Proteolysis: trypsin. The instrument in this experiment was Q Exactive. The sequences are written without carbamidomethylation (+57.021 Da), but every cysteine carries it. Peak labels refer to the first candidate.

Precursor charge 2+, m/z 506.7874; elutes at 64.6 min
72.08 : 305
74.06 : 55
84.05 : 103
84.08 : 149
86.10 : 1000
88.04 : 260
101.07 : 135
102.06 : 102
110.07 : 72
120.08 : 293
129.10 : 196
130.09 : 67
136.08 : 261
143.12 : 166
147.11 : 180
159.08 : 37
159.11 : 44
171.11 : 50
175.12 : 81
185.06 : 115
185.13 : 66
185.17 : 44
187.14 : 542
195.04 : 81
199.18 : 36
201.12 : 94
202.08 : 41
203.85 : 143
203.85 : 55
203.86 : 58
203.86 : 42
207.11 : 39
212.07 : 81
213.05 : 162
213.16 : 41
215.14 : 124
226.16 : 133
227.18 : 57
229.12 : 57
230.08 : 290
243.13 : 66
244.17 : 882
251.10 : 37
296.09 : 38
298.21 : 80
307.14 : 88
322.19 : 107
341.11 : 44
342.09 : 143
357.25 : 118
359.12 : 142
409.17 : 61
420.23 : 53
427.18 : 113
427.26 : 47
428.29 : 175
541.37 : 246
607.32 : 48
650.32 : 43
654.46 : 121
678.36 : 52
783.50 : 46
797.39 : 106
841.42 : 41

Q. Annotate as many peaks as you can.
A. E-18 immonium = 84.05 | K-17 immonium = 84.08 | L/I immonium = 86.10 | a1 = 88.04 | E immonium = 102.06 | y1-18 = 129.10 | y1-17 = 130.09 | y1 = 147.11 | internal IA = 185.13 | internal LI-28 = 199.18 | a2 = 202.08 | b2-18 = 212.07 | b2-17 = 213.05 | internal EL-28 = 215.14 | y2-18 = 226.16 | internal LI = 227.18 | b2 = 230.08 | internal EL = 243.13 | y2 = 244.17 | internal LIA = 298.21 | b3-18 = 341.11 | b3-17 = 342.09 | y3 = 357.25 | b3 = 359.12 | internal ELIA = 427.26 | y4 = 428.29 | y5 = 541.37 | y6 = 654.46 | y7 = 783.50

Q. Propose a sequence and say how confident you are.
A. DNELIALPK
How sure: confident

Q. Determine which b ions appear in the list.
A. b2 and b3.

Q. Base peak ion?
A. You are looking at L/I immonium at m/z 86.10, which corresponds to the immonium ion of leucine or isoleucine.

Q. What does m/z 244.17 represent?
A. The peak at m/z 244.17 is y2: the last 2 residues (PK), charge 1+.

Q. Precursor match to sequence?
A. m/z calculated: 506.7873. Resulting error: +0.2 ppm.